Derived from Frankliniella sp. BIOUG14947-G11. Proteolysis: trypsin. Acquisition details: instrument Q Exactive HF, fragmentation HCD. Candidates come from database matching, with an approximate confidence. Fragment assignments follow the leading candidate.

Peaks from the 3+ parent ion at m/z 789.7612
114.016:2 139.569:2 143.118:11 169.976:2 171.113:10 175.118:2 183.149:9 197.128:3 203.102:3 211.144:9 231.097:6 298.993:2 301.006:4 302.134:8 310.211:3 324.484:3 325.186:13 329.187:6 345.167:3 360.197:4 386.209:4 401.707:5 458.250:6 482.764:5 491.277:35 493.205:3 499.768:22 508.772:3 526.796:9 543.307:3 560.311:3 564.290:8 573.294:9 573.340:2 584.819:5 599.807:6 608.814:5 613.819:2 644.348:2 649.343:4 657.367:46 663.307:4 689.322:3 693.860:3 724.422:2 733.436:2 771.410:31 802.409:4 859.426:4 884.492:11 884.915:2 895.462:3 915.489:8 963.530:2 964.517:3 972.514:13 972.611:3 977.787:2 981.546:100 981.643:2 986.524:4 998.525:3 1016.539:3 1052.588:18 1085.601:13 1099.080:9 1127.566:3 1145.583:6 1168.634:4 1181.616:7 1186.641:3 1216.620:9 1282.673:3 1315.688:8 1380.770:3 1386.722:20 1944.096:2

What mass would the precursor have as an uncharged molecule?
2366.262 Da, calculated as (m/z − 1.00728) × 3.

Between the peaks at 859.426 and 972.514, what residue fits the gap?
The interval measures 113.088 and matches leucine or isoleucine (L/I), residue mass 113.084.

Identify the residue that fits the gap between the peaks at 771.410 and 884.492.
Here the gap is 113.082, a match for leucine or isoleucine (L/I) with its residue mass of 113.084.

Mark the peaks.
175.118 y1, 360.197 y3, 560.311 y4, 657.367 y5, 329.187 y5^2, 771.410 y6, 386.209 y6^2, 884.492 y7, 981.546 y8, 491.277 y8^2, 1052.588 y9, 526.796 y9^2, 1181.616 y10, 1282.673 y11, 1099.080 y19^2, 171.113 b2, 663.307 b6, 859.426 b8, 972.514 b9, 1085.601 b10, 543.307 b10^2, 1186.641 b11, 1315.688 b12, 1386.722 b13, 693.860 b13^2, 964.517 y8-17, 482.764 y8-17^2, 1168.634 b11-18, 584.819 b11-18^2, 649.343 b12-18^2, 143.118 a2, 183.149 internal-PL-28, 197.128 internal-PV, 203.102 internal-TE-28, 211.144 internal-PL, 231.097 internal-TE, 302.134 internal-TEA, 310.211 internal-PVL, 325.186 internal-PLN, 493.205 internal-PEEH, 689.322 internal-PEEHPV

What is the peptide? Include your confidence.
VAPEEHPVLLTEAPLNPK[+72.0211]ANR (high)

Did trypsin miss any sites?
No.

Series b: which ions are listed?
b2, b6, b8, b9, b10, b11, b12 and b13.